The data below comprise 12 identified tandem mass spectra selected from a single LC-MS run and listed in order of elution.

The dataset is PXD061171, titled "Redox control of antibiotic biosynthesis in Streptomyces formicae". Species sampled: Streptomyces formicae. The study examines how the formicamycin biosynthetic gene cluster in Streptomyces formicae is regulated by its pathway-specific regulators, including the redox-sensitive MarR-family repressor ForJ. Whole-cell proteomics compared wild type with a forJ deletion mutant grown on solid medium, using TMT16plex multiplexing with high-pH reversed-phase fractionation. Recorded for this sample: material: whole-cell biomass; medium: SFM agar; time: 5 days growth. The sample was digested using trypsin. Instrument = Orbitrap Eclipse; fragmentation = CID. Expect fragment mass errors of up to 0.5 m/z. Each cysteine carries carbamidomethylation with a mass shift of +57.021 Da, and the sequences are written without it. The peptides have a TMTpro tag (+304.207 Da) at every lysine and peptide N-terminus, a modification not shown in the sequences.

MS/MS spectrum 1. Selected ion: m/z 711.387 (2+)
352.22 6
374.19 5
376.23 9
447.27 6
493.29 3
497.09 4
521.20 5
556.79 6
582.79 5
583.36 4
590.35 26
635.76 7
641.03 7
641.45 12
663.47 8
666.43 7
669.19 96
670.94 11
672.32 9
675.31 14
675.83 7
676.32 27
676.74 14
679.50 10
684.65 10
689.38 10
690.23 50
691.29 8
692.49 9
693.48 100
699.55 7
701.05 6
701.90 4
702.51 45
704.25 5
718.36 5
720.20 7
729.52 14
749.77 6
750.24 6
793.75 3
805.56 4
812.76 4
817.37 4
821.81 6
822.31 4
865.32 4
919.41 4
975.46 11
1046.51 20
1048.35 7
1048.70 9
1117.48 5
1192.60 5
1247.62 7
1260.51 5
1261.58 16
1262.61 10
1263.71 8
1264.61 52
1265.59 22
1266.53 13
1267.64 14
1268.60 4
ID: AAGTLSGGEAQR, 90%
Modifications: only the fixed ones; Molecular formula: C52[13C]7H101N17[15N]2O21; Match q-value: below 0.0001; Order not shown by the fragments: G3-T4, A10-Q11
Assigned peaks:
374.19  y3
704.25  y7
817.37  y8
975.46  y10
1046.51  y11
376.23  b1
447.27  b2
718.36  b5
805.56  b6
919.41  b8
1048.70  b9
1247.62  b11
702.51  precursor-18(2+)

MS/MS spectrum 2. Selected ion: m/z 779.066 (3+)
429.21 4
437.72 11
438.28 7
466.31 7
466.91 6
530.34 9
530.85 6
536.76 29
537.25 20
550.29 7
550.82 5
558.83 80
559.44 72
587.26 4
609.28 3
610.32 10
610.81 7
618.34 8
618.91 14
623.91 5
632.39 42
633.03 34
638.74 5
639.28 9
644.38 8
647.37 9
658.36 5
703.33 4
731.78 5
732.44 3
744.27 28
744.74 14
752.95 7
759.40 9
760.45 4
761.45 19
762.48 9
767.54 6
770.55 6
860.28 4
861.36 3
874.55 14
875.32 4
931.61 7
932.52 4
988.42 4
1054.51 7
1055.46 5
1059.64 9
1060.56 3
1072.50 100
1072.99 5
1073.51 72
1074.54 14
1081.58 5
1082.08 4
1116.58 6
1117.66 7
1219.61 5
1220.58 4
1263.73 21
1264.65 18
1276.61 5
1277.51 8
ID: TGAINLGQGFPDTDGPESVR, 99%
Modifications: only the fixed ones; Molecular formula: C94[13C]7H160N26[15N]2O35; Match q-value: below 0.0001; Order not shown by the fragments: T1-I4, P11-T13, P16-R20
Assigned peaks:
587.26  y5
644.38  y6
759.40  y7
1072.50  y10
536.76  y10(2+)
1219.61  y11
610.32  y11(2+)
1276.61  y12
639.28  y12(2+)
647.37  b4
761.45  b5
874.55  b6
931.61  b7
1059.64  b8
530.34  b8(2+)
1116.58  b9
558.83  b9(2+)
1263.73  b10
632.39  b10(2+)
1054.51  y10-18
760.45  y7 M+1
762.48  b5 M+1
932.52  b7 M+1
1060.56  b8 M+1
1220.58  y11 M+1
1264.65  b10 M+1

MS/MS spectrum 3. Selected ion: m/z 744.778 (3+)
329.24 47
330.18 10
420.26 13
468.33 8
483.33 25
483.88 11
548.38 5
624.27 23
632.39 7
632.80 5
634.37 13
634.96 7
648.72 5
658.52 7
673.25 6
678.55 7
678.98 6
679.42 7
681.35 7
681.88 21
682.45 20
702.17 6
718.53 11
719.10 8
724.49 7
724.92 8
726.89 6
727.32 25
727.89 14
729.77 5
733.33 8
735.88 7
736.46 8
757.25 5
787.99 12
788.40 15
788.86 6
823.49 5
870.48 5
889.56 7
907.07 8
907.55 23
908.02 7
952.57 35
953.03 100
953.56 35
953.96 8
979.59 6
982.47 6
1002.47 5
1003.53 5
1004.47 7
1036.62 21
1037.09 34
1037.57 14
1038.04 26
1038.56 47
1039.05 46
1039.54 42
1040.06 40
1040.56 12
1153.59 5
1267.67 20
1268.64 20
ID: DLKPSNVLVTIDGPR, 99%
Modifications: only the fixed ones; Molecular formula: C87[13C]14H172N22[15N]4O29; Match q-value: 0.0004; Order not shown by the fragments: L2-K3, P4-N6, T10-D12, G13-R15
Assigned peaks:
329.24  y3
658.52  y6
757.25  y7
870.48  y8
1267.67  y12
634.37  y12(2+)
907.07  y14(2+)
420.26  b1
483.33  b3(2+)
632.39  b6(2+)
681.88  b7(2+)
788.40  b9(2+)
953.03  b12(2+)
1153.59  y11-17

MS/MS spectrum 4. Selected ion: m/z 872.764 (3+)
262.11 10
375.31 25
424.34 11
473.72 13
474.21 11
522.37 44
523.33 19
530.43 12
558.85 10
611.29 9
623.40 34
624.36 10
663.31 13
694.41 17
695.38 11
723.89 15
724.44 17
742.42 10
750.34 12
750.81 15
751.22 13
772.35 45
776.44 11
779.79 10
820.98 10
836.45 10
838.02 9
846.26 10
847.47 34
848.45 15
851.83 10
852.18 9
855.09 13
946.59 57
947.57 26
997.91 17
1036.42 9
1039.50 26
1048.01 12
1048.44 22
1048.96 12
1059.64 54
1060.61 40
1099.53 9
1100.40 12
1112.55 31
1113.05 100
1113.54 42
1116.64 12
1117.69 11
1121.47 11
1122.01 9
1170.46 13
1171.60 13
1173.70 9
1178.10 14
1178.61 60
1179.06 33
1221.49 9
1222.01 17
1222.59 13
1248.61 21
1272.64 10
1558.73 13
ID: DQDIAVIGGGDTAM[Oxidation]EEATFLSR, 99%
Modifications: oxidation on M14; Molecular formula: C104[13C]7H179N27[15N]2O41S; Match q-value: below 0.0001; Order not shown by the fragments: D1-D3, G10-T12, M14-E16
Assigned peaks:
262.11  y2
375.31  y3
522.37  y4
623.40  y5
694.41  y6
1099.53  y9
1170.46  y10
779.79  y15(2+)
663.31  b3
776.44  b4
847.47  b5
946.59  b6
1059.64  b7
1116.64  b8
1173.70  b9
723.89  b12(2+)
1048.01  b18(2+)
1121.47  b19(2+)
1178.10  b20(2+)
1221.49  b21(2+)
1112.55  b19-18(2+)
523.33  y4 M+1
624.36  y5 M+1
848.45  b5 M+1
947.57  b6 M+1
1060.61  b7 M+1
1117.69  b8 M+1

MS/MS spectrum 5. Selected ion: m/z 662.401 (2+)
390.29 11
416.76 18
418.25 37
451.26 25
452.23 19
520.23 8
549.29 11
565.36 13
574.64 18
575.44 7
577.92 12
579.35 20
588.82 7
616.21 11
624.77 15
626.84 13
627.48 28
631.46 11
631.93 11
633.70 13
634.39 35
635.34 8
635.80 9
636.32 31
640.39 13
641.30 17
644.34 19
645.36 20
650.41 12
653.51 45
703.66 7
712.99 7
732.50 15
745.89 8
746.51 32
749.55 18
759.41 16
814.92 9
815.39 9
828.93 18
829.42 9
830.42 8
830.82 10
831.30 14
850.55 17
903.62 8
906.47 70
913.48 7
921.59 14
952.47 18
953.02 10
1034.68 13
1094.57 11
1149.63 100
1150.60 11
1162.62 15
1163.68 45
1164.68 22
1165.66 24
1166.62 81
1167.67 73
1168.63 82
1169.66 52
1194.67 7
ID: LFALTALDR, 99%
Modifications: only the fixed ones; Molecular formula: C55[13C]7H103N13[15N]2O16; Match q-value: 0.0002; Order not shown by the fragments: none
Assigned peaks:
759.41  y7
906.47  y8
418.25  b1
565.36  b2
636.32  b3
749.55  b4
850.55  b5
921.59  b6
1034.68  b7
1149.63  b8
390.29  a1
653.51  precursor-18(2+)
1150.60  b8 M+1

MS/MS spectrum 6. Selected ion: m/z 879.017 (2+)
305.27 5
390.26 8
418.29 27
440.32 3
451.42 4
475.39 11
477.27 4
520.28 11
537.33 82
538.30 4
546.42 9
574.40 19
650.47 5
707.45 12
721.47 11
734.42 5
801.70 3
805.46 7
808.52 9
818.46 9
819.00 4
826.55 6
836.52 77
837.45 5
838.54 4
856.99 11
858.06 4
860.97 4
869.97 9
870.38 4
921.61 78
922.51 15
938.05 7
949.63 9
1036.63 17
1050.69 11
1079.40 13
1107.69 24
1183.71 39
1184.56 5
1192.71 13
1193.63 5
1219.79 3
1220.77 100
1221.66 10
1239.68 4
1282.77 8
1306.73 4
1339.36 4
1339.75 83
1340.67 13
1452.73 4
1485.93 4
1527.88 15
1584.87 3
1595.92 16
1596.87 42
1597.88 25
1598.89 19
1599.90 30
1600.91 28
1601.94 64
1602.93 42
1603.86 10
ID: LGVFDLTGLPPAPR, 99%
Modifications: only the fixed ones; Molecular formula: C76[13C]7H134N18[15N]2O21; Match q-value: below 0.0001; Order not shown by the fragments: P11-A12, P13-R14
Assigned peaks:
440.32  y4
537.33  y5
650.47  y6
707.45  y7
808.52  y8
921.61  y9
1036.63  y10
1183.71  y11
1282.77  y12
1339.75  y13
418.29  b1
475.39  b2
574.40  b3
721.47  b4
836.52  b5
949.63  b6
1050.69  b7
1107.69  b8
1220.77  b9
1485.93  b12
520.28  y5-17
818.46  b5-18
390.26  a1
546.42  a3
869.97  precursor-18(2+)
538.30  y5 M+1
837.45  b5 M+1
922.51  y9 M+1
1184.56  y11 M+1
1221.66  b9 M+1
1340.67  y13 M+1

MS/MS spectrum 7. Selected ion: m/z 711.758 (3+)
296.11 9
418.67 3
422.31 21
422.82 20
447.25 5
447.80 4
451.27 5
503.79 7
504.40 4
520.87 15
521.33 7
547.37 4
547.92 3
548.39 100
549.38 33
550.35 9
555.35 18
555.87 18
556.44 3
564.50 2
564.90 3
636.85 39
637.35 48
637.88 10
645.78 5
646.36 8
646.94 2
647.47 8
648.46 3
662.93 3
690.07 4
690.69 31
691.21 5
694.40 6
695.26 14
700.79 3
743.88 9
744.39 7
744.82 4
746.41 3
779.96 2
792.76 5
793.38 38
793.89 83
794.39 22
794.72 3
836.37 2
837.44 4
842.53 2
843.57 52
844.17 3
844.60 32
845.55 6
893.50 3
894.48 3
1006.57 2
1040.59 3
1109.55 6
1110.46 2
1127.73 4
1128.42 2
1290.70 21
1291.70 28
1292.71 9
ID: GVYVIGFSYPVVPK, 99%
Modifications: only the fixed ones; Molecular formula: C92[13C]14H163N17[15N]4O24; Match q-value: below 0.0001; Order not shown by the fragments: G1-G6
Assigned peaks:
451.27  y1
548.39  y2
647.47  y3
843.57  y5
422.31  y5(2+)
1006.57  y6
547.37  y7(2+)
893.50  b6
1040.59  b7
520.87  b7(2+)
1127.73  b8
564.50  b8(2+)
1290.70  b9
694.40  b10(2+)
743.88  b11(2+)
793.89  b12(2+)
555.35  b8-18(2+)
636.85  b9-18(2+)
549.38  y2 M+1
648.46  y3 M+1

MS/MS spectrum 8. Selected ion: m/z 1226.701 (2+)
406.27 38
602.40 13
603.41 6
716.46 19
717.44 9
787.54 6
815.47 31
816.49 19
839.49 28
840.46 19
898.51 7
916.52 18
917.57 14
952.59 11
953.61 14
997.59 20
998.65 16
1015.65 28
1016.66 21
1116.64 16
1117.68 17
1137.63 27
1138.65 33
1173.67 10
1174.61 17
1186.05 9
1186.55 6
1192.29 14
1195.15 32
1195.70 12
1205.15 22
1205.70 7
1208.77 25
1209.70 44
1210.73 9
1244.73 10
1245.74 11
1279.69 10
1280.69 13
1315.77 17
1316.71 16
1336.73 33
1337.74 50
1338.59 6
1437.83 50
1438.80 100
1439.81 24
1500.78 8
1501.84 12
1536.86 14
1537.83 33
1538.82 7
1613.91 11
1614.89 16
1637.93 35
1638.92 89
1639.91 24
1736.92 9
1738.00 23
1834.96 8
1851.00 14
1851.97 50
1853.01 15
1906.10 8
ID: TPVNVTVTGAAGQIGYALLFR, 99%
Modifications: only the fixed ones; Molecular formula: C106[13C]7H183N27[15N]2O31; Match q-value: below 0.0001; Order not shown by the fragments: P2-V3, G12-Q13, G15-R21
Assigned peaks:
839.49  y7
952.59  y8
1137.63  y10
1208.77  y11
1279.69  y12
1336.73  y13
1437.83  y14
1536.86  y15
1637.93  y16
1736.92  y17
1851.00  y18
406.27  b1
602.40  b3
716.46  b4
815.47  b5
916.52  b6
1015.65  b7
1116.64  b8
1173.67  b9
1244.73  b10
1315.77  b11
1500.78  b13
1613.91  b14
898.51  b6-18
997.59  b7-18
787.54  a5
603.41  b3 M+1
717.44  b4 M+1
816.49  b5 M+1
840.46  y7 M+1
1016.66  b7 M+1
1316.71  b11 M+1

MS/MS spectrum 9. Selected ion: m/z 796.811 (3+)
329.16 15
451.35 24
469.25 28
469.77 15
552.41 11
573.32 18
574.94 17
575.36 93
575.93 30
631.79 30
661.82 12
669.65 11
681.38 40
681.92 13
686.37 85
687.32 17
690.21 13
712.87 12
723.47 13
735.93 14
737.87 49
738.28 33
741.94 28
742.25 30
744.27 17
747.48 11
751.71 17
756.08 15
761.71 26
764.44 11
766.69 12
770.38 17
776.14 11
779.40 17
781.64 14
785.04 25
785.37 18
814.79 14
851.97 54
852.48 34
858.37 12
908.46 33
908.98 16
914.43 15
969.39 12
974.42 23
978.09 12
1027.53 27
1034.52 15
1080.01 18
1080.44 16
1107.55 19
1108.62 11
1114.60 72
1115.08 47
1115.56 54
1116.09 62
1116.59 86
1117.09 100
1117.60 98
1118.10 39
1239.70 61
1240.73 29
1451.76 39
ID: EAKPDLVLLDLMLPGR, 99%
Modifications: only the fixed ones; Molecular formula: C96[13C]14H188N22[15N]4O29S; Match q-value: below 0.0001; Order not shown by the fragments: A2-K3, L9-D10, P14-G15
Assigned peaks:
329.16  y3
573.32  y5
686.37  y6
914.43  y8
1027.53  y9
1239.70  y11
1451.76  y13
978.09  y15(2+)
469.25  b3(2+)
1034.52  b4
575.36  b5(2+)
631.79  b6(2+)
681.38  b7(2+)
737.87  b8(2+)
851.97  b10(2+)
908.46  b11(2+)
974.42  b12(2+)
1107.55  b15(2+)
687.32  y6 M+1
1240.73  y11 M+1

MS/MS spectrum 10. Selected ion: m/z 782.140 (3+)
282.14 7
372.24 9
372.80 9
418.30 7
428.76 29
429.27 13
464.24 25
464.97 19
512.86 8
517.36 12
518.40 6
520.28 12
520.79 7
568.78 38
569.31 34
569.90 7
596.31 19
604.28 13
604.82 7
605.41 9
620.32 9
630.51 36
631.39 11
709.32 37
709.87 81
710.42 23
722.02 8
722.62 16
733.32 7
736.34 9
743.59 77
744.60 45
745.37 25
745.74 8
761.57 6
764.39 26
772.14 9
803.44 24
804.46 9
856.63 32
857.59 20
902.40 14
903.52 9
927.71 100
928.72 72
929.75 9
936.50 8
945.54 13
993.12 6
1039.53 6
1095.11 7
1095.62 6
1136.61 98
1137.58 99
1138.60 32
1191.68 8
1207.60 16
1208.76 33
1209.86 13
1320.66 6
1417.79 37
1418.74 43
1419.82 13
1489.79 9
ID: LVLLIAPLAPHVAEELWR, 99%
Modifications: only the fixed ones; Molecular formula: C106[13C]7H183N25[15N]2O26; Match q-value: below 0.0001; Order not shown by the fragments: A13-E15, L16-R18
Assigned peaks:
803.44  y6
902.40  y7
1039.53  y8
520.28  y8(2+)
1136.61  y9
568.78  y9(2+)
1207.60  y10
1320.66  y11
1417.79  y12
709.87  y12(2+)
418.30  b1
517.36  b2
630.51  b3
743.59  b4
856.63  b5
927.71  b6
512.86  b7(2+)
1208.76  b9
722.02  b11(2+)
936.50  b15(2+)
631.39  b3 M+1
744.60  b4 M+1
804.46  y6 M+1
857.59  b5 M+1
903.52  y7 M+1
928.72  b6 M+1
1209.86  b9 M+1

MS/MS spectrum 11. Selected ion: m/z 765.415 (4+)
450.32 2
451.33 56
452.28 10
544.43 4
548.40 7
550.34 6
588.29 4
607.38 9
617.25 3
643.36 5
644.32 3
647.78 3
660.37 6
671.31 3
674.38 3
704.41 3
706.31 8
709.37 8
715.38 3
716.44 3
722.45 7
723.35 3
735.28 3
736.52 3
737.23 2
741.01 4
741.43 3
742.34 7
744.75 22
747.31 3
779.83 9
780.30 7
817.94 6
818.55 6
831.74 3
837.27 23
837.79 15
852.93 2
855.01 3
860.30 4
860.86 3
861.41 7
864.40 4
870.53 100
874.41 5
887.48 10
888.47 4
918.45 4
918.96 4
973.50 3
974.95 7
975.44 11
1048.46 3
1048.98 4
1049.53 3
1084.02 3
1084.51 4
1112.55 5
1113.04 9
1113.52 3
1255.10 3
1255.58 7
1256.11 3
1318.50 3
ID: APDPSSNPYLAFSALLM[Oxidation]AGLDGVK, 90%
Modifications: oxidation on M17; Molecular formula: C126[13C]14H222N28[15N]4O41S; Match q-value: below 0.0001; Order not shown by the fragments: A1-D3, P4-N7, P8-L16, M17-G19
Assigned peaks:
451.33  y1
550.34  y2
607.38  y3
722.45  y4
588.29  b3
973.50  b7
975.44  b16(2+)
1113.04  b19(2+)
452.28  y1 M+1
723.35  y4 M+1

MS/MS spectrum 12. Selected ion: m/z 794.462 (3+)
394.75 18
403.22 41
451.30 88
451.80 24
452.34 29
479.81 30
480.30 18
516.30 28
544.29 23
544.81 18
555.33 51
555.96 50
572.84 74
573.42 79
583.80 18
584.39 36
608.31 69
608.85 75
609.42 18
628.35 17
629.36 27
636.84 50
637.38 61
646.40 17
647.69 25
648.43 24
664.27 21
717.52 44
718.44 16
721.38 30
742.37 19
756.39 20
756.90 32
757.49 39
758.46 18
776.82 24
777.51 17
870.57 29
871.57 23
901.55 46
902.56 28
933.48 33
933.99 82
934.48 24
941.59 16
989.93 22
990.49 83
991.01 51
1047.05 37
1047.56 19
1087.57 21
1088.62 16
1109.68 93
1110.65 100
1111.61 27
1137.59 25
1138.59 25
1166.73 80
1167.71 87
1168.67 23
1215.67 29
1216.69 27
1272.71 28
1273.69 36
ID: DLLAALGEGAGPAALQLLLDR, 99%
Modifications: only the fixed ones; Molecular formula: C100[13C]7H182N26[15N]2O32; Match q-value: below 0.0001; Order not shown by the fragments: D1-L3, A5-L6, G7-E8, G9-A10, P12-A13, D20-R21
Assigned peaks:
403.22  y3
516.30  y4
629.36  y5
757.49  y6
870.57  y7
941.59  y8
1109.68  y10
555.33  y10(2+)
1166.73  y11
583.80  y11(2+)
646.40  b3
717.52  b4
901.55  b6
1087.57  b8
1215.67  b10
608.31  b10(2+)
1272.71  b11
636.84  b11(2+)
721.38  b13(2+)
756.90  b14(2+)
933.99  b17(2+)
990.49  b18(2+)
1047.05  b19(2+)
718.44  b4 M+1
758.46  y6 M+1
902.56  b6 M+1
1088.62  b8 M+1
1216.69  b10 M+1